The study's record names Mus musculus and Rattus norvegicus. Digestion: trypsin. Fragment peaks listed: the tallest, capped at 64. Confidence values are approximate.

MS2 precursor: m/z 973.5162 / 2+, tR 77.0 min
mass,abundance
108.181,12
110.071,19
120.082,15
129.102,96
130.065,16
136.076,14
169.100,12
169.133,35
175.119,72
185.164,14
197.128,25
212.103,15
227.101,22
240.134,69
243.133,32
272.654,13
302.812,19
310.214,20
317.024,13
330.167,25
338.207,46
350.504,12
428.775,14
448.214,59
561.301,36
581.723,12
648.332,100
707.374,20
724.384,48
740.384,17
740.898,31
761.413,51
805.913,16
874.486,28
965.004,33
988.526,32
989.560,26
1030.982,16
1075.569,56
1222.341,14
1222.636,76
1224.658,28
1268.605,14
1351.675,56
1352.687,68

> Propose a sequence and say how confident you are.
(-17.03)-QLLEKEFSNLISLGTDR
How sure: 99%
Could also be: nothing close

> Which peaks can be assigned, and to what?
y1: 175.119
y4: 448.214
y5: 561.301
y6: 648.332
y7: 761.413
y8: 874.486
y9: 988.526
y10: 1075.569
y11: 1222.636
y12: 1351.675
y13²⁺: 740.384
b3: 338.207
b6: 724.384
b13-H2O²⁺: 740.898
a2: 197.128
a3: 310.214
p-NH3²⁺: 965.004
int(LE): 243.133
imm F: 120.082
y12 13C: 1352.687

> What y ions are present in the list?
y1, y4, y5, y6, y7, y8, y9, y10, y11, y12 and y13.

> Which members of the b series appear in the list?
b3 and b6.